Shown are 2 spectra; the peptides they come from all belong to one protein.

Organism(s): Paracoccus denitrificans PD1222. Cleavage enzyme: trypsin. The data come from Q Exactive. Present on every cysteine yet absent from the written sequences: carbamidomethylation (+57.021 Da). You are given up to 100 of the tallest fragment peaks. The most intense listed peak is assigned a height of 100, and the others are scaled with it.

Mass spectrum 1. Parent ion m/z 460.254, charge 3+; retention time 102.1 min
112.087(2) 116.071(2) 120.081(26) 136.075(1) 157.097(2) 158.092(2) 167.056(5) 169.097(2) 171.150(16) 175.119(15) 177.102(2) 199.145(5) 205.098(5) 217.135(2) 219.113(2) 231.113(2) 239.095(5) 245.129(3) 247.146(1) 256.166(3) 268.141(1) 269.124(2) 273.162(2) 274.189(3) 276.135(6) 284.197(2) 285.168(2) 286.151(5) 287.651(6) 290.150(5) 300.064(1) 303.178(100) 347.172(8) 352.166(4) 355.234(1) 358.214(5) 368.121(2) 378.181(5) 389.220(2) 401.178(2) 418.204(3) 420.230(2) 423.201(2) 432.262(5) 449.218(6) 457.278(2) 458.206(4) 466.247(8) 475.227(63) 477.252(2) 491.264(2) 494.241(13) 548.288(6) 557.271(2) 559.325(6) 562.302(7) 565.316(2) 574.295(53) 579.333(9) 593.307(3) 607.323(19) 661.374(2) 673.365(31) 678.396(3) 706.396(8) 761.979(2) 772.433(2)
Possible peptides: {"FGFAALVVVGDQR": "99%"}
Assignments:
y2: 303.18
y4: 475.23
y5: 574.30
y6: 673.37
imm. F: 120.08
b6: 607.32
internal VV-CO: 171.15
y1: 175.12
b5: 494.24
a6: 579.33
internal GFAA: 347.17
b7: 706.40
a5: 466.25
internal GFA: 276.14
y5 2+: 287.65
y2-NH3: 286.15
internal VV: 199.15
b2: 205.10
internal FAA: 290.15
b3: 352.17
internal AAL: 256.17
a7: 678.40
y3: 418.20
y7: 772.43
b4: 423.20
y5-NH3: 557.27
a2: 177.10
internal ALV: 284.20
imm. R-NH3: 112.09
y2-H2O: 285.17
internal FA: 219.11
y1-NH3: 158.09
y3-NH3: 401.18
internal VG: 157.10
internal AALV: 355.23

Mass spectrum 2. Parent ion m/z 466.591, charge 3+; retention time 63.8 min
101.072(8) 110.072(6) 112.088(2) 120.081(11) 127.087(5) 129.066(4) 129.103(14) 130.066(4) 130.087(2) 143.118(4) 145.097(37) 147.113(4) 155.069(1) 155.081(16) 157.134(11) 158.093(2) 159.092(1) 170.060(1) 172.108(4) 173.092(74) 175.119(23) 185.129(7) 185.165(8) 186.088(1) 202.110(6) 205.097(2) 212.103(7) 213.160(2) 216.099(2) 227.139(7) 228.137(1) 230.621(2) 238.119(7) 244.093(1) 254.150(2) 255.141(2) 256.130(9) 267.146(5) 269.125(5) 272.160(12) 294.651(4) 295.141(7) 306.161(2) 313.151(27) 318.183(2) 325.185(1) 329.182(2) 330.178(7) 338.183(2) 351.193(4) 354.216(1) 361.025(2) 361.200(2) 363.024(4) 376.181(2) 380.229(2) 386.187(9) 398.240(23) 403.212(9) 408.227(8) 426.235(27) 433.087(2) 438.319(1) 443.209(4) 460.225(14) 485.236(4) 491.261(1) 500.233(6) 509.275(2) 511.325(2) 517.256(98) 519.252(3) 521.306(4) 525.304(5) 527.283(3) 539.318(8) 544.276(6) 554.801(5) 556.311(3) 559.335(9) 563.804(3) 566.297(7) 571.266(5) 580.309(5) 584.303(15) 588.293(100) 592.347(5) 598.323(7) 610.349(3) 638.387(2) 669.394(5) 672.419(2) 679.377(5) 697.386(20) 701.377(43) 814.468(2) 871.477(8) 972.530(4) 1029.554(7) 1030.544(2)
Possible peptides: {"TAVPGTGIIAGGPMR": "99%"}
Assignments:
y6: 588.29
y5: 517.26
b2: 173.09
y7: 701.38
a2: 145.10
internal PGTG: 313.15
b5: 426.24
a5: 398.24
y1: 175.12
b8: 697.39
b2-H2O: 155.08
b7: 584.30
b3: 272.16
internal IA-CO: 157.13
internal PGT: 256.13
y3: 403.21
y3-NH3: 386.19
internal AG-CO: 101.07
b5-H2O: 408.23
y9: 871.48
internal PGTGII: 539.32
b7-H2O: 566.30
y11: 1029.55
internal IA: 185.13
internal PGT-H2O: 238.12
internal GGP: 212.10
y3 2+: 202.11
y5-NH3: 500.23
b8-H2O: 679.38
y12-H2O 2+: 554.80
y6-NH3: 571.27
a8: 669.39
y4-NH3: 443.21
internal AG: 129.07
y10: 972.53
y7 2+: 351.19
y6 2+: 294.65
y12 2+: 563.80
b6: 527.28
a7: 556.31
y4 2+: 230.62
y1-NH3: 158.09
y8: 814.47
imm. R-NH3: 112.09
b6-H2O: 509.28
y2: 306.16
internal GTG: 216.10
b3-H2O: 254.15
internal GTGI: 329.18
internal AGG: 186.09
internal AVPG: 325.19

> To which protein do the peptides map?
Small ribosomal subunit protein uS5 (rpsE, A1B044).

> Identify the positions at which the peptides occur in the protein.
FGFAALVVVGDQR (40-52), TAVPGTGIIAGGPMR (108-122).

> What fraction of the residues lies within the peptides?
A total of 28 of 188 residues (15%).